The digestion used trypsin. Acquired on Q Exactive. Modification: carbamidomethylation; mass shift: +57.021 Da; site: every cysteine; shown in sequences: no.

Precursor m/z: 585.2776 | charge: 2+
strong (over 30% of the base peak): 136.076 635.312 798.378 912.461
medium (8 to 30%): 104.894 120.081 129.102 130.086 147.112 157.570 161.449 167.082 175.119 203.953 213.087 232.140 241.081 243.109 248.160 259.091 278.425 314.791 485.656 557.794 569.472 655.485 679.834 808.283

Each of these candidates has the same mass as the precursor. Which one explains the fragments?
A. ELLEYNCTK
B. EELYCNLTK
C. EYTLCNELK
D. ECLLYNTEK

B = EELYCNLTK. b and y ions matched in the spectrum: 2 for A, 5 for B, 1 for C and 1 for D.

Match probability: 99%
Fragment annotation:
y1-H2O: 129.102
y1-NH3: 130.086
Y immonium: 136.076
y1: 147.112
b2-H2O: 241.081
y2: 248.160
b2: 259.091
y5: 635.312
y6: 798.378